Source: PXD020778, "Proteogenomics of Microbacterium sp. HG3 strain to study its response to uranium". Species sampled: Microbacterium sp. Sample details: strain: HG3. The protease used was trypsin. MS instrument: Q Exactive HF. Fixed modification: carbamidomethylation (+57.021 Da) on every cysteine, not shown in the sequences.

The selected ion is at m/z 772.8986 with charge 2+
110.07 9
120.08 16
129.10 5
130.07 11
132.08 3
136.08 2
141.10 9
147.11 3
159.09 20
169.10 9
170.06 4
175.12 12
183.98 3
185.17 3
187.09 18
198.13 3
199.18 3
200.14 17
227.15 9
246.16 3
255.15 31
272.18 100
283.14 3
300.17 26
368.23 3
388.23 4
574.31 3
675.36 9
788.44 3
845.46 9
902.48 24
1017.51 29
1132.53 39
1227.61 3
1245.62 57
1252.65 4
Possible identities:
#1 WILDN(+0.98)GGLTWAAAR, 0.99
Elemental formula: C71H105N19O20
Theoretical neutral mass: 1543.7783 Da
Error: +2.8 ppm
Matched intensity: 67%
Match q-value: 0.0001
Observed mass: 1543.783 Da
Residues whose order the peaks leave open: W1-I2
Fragment annotation:
159.09,immonium W
175.12,y1
246.16,y2
272.18,a2
300.17,b2
388.23,y4
574.31,y5
675.36,y6
788.44,y7
845.46,y8
902.48,y9
1017.51,y10
1132.53,y11
1227.61,y12-H2O
1245.62,y12